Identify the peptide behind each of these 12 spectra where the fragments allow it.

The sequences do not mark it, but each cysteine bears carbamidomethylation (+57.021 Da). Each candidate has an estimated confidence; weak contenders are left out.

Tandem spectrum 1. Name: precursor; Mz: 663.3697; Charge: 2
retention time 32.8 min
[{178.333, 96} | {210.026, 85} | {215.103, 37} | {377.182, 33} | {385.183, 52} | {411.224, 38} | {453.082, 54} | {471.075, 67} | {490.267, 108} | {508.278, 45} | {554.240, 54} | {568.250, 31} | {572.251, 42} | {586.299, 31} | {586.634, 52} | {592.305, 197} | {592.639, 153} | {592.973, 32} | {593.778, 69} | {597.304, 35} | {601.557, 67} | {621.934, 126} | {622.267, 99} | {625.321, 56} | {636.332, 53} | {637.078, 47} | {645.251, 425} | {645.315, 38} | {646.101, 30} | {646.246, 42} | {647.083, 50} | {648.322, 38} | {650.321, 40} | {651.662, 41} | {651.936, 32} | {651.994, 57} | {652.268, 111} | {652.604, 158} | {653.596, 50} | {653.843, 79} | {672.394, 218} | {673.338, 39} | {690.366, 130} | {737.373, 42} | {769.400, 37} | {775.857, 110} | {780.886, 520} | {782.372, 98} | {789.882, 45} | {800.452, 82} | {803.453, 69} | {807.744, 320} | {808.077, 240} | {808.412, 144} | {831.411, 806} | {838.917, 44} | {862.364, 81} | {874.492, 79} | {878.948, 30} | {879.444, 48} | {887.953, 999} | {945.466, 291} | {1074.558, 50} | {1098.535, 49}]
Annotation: 672.394 (y6+), 800.452 (y7+), 636.332 (b6-H2O+), 508.278 (b5-H2O+)
Interpretation: EPVSLQPSLDIK
Match probability: 60%
Next best: nothing close

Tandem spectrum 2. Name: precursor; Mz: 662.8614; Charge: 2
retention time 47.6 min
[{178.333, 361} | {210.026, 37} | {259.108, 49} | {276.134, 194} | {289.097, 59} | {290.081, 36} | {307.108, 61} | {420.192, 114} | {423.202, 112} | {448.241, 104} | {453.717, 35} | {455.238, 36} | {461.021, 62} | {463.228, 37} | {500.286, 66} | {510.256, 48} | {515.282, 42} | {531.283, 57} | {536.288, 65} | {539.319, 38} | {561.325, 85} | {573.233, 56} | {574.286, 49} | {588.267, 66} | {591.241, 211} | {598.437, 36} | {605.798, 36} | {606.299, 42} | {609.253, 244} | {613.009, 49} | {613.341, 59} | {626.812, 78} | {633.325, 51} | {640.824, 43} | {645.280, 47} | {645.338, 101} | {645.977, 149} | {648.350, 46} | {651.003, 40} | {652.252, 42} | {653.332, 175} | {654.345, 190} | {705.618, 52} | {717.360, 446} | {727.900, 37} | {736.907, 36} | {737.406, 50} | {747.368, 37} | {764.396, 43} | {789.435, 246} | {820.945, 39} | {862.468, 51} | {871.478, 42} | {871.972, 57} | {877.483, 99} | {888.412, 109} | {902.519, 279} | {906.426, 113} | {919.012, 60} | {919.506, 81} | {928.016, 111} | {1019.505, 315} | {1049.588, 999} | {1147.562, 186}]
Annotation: 1049.588 (y9+), 902.519 (y8+), 789.435 (y7+), 276.134 (b2+), 654.345 (precursor-NH3++), 423.202 (b3+), 448.241 (y4+), 877.483 (b7+), 561.325 (y5+), 536.288 (b4+), 259.108 (b2-NH3+), 764.396 (b6+), 747.368 (b6-NH3+)
Interpretation: FQFIDILTAEK
Match probability: 99%
Next best: nothing close

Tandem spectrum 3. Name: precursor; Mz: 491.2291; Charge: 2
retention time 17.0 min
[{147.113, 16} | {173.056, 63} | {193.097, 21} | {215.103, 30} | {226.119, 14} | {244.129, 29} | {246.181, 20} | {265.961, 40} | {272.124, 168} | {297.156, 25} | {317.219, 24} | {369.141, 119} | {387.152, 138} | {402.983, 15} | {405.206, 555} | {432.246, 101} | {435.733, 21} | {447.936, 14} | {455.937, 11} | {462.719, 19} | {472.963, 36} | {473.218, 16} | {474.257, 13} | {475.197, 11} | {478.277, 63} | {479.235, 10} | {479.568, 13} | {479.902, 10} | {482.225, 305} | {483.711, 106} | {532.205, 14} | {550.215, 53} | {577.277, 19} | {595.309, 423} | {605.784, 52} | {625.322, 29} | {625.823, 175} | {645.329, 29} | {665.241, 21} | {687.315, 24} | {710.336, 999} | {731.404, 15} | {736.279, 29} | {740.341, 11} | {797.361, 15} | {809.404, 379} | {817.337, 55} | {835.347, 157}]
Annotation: 710.336 (y6+), 405.206 (y7++), 595.309 (y5+), 809.404 (y7+), 482.225 (precursor-H2O++), 272.124 (b3+), 835.347 (b8+), 387.152 (b4+), 369.141 (b4-H2O+), 432.246 (y4+), 173.056 (b2+), 817.337 (b8-H2O+), 550.215 (b5+), 215.103 (int(DV)), 736.279 (b7+), 244.129 (a3+), 317.219 (y3+), 665.241 (b6+), 246.181 (y2+), 462.719 (y8++), 147.113 (y1+), 532.205 (b5-H2O+)
Interpretation: GDVDYDAVK
Match probability: 99%
Next best: nothing close

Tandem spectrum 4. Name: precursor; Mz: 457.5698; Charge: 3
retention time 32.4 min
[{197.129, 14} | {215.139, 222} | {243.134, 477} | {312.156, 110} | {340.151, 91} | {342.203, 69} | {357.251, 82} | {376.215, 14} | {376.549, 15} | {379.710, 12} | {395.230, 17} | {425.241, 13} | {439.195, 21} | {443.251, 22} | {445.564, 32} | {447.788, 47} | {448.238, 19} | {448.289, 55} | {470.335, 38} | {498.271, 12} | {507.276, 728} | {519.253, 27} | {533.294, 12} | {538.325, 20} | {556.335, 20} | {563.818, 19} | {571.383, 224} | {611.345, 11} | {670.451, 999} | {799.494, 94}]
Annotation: 507.276 (y9++), 340.151 (b3-H2O+), 563.818 (y10++), 376.549 (y10+++ 13C), 376.215 (y10+++), 533.294 (y5+), 498.271 (y9-H2O++)
Interpretation: EDIPHVFDSIAK
Match probability: 90%
Next best: nothing close

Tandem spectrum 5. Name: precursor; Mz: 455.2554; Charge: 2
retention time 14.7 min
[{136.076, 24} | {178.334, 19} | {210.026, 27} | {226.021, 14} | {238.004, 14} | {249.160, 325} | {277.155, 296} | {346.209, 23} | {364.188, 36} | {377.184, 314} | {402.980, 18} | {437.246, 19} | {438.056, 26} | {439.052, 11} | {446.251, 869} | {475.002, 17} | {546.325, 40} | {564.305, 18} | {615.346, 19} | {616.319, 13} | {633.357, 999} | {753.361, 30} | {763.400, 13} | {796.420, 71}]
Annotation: 633.357 (y6+), 446.251 (precursor-H2O++), 249.160 (a2+), 277.155 (b2+), 796.420 (y7+), 546.325 (y5+), 364.188 (b3+), 136.076 (immonium Y), 346.209 (y3+), 615.346 (y6-H2O+), 564.305 (b5+), 763.400 (b7+)
Interpretation: IYSSIAQK
Match probability: 99%
Next best: nothing close

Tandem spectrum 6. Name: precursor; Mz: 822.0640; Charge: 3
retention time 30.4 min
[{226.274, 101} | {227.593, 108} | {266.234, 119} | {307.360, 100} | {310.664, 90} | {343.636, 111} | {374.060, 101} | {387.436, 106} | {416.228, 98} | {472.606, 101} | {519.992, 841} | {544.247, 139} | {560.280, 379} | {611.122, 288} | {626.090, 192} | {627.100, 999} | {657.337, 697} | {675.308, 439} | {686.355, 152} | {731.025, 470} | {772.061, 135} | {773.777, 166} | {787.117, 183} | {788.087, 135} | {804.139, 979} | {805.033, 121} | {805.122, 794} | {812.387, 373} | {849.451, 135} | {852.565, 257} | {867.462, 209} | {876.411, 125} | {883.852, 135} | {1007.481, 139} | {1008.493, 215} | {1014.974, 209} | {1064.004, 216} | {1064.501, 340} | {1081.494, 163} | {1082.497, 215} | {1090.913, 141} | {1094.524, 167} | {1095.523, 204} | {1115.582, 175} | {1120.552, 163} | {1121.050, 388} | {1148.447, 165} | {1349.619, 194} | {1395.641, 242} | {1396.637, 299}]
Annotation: 675.308 (y11++), 1121.050 (y19++ 13C), 1064.501 (y18++ 13C), 1064.004 (y18++), 867.462 (b8+), 1349.619 (y11+), 1115.582 (b10+), 1120.552 (y19++), 849.451 (b8-H2O+), 876.411 (y7+)
Interpretation: SHIVSETIFTPNDFEQTYHAK
Match probability: 90%
Next best: nothing close

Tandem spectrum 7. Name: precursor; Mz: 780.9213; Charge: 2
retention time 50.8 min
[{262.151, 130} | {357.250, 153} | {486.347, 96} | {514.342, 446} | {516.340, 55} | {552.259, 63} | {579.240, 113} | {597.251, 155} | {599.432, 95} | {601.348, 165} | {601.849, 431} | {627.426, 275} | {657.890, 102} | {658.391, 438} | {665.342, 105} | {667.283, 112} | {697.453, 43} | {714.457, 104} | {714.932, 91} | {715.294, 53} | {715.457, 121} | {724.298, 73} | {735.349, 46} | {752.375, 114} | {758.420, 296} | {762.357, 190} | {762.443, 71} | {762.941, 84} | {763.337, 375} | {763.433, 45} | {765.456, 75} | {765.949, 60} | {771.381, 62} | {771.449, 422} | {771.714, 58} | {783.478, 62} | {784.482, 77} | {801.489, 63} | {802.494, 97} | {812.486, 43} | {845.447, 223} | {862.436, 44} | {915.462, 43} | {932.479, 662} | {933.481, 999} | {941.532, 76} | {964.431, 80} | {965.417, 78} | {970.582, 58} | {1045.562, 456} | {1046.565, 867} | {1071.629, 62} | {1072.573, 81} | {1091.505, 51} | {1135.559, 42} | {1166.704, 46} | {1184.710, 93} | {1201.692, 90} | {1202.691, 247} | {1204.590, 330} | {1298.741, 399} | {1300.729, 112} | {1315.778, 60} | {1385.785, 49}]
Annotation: 1204.590 (b10+), 357.250 (y3+), 1072.573 (y9+), 941.532 (y8+), 1091.505 (b9+), 862.436 (b7+), 812.486 (y7+)
Interpretation: FIDIMELNDIPLK
Match probability: 90%
Next best: nothing close

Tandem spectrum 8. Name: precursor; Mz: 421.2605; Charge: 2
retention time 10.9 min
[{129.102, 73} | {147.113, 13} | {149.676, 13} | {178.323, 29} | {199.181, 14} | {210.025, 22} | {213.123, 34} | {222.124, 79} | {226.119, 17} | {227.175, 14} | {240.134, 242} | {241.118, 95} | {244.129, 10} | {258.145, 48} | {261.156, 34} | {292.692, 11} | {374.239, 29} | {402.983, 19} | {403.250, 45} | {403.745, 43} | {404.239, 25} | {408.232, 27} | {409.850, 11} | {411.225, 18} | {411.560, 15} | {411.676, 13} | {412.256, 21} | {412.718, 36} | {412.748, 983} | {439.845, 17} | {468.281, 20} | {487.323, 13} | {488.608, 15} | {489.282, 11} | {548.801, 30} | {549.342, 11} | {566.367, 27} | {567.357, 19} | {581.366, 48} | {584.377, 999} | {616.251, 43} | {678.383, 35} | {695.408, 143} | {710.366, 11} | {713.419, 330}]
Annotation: 584.377 (y5+), 412.748 (precursor-NH3++), 713.419 (y6+), 240.134 (b2-H2O+), 695.408 (b6+), 241.118 (b2-NH3+), 129.102 (y1-H2O+), 581.366 (b5+), 258.145 (b2+), 678.383 (b6-NH3+), 261.156 (y2+), 374.239 (y3+), 412.256 (precursor-H2O++), 468.281 (b4+), 227.175 (int(LL)), 199.181 (int(LL-CO)), 147.113 (y1+), 487.323 (y4+), 292.692 (y5++), 244.129 (y2-NH3+)
Interpretation: KEPLLNK
Match probability: 98%
Next best: nothing close

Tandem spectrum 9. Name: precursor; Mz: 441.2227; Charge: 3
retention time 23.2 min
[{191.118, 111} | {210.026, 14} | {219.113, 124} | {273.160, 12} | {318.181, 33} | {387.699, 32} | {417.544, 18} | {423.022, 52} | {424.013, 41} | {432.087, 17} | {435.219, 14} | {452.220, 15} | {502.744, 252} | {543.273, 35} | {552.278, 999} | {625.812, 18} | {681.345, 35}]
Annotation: 552.278 (y9++), 502.744 (y8++), 219.113 (b2+), 191.118 (a2+), 543.273 (y9-H2O++), 318.181 (b3+), 387.699 (y6++), 417.544 (y10+++), 625.812 (y10++), 452.220 (y7++), 435.219 (precursor-H2O+++)
Interpretation: AFVTEIHYEGR
Match probability: 99%
Next best: nothing close

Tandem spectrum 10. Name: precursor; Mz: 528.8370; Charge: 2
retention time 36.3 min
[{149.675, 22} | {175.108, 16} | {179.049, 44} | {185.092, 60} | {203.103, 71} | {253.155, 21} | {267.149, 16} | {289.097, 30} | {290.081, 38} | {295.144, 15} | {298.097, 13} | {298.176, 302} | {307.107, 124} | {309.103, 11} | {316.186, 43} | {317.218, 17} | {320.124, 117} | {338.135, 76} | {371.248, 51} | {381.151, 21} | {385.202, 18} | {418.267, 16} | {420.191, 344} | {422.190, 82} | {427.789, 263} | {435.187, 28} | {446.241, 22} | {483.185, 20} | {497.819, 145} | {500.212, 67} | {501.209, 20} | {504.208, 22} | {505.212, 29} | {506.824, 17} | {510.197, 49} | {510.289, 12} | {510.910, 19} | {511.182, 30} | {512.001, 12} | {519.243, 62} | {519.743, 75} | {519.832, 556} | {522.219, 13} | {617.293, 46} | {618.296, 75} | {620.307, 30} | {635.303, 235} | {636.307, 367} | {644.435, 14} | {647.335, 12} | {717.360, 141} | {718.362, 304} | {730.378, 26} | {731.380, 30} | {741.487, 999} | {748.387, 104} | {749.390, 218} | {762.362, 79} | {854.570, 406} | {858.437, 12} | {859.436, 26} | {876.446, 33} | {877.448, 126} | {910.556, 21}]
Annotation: 741.487 (y7+), 519.832 (precursor-H2O++), 854.570 (y8+), 298.176 (b3-H2O+), 427.789 (y8++), 203.103 (b2+), 185.092 (b2-H2O+), 371.248 (y7++), 316.186 (b3+), 910.556 (b9+), 317.218 (y3+), 418.267 (y4+), 175.108 (a2+), 644.435 (y6+)
Interpretation: TTLPILTGIK
Match probability: 99%
Next best: nothing close

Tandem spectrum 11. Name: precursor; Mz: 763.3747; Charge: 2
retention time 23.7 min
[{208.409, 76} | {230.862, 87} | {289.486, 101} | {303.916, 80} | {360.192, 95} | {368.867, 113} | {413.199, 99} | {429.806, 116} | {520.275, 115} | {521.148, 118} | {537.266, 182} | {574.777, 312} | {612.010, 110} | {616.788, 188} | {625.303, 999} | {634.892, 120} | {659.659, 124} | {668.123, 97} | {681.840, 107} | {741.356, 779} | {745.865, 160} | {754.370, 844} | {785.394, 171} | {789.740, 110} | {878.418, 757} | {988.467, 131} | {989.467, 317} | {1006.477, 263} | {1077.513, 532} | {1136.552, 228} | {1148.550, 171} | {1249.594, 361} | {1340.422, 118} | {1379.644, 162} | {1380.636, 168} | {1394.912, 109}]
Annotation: 625.303 (y11++), 754.370 (precursor-H2O++), 741.356 (y6+), 878.418 (y7+), 1077.513 (y9+), 1249.594 (y11+), 574.777 (y10++), 1006.477 (y8+), 1136.552 (b10+), 616.788 (b11-H2O++), 537.266 (y4+), 1148.550 (y10+), 785.394 (b7+), 1380.636 (b12+ 13C), 1379.644 (b12+), 988.467 (y8-H2O+), 520.275 (b5+), 681.840 (y12++), 413.199 (b8-NH3++), 360.192 (b3-H2O+)
Interpretation: YLTAAQHGFFNEK
Match probability: 99%
Next best: nothing close

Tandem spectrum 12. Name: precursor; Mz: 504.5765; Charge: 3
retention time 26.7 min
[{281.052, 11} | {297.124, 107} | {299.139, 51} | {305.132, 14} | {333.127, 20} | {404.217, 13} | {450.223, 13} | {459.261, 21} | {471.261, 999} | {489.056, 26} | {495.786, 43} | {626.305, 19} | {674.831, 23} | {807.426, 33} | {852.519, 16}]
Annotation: 674.831 (y11++), 626.305 (y10++), 450.223 (y11+++)
Interpretation: YPSEYHVDFQVK
Match probability: 60%
Next best: nothing close

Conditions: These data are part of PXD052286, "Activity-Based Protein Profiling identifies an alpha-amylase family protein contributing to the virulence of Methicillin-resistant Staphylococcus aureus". This sample is of Staphylococcus aureus origin. Activity-based protein profiling was used to find active retaining glycosidases in methicillin-resistant Staphylococcus aureus as possible drug targets. Live USA300 JE2 cells were labelled with a cocktail of three biotinylated glycosidase probes or with DMSO vehicle, in three biological replicates, and the probe-bound proteins were enriched on streptavidin and identified by LC-MS/MS. Candidate enzymes were then tested by CRISPRi silencing for growth, biofilm formation and virulence. Experimental condition: strain: USA300 JE2; material: cells; medium: tryptic soy agar with 100 mM MgCl2; time: 24 h growth; extract: streptavidin enrichment of probe-labelled proteins. The digest was prepared with trypsin. Mass spectrometer LTQ Orbitrap, fragmentation CID.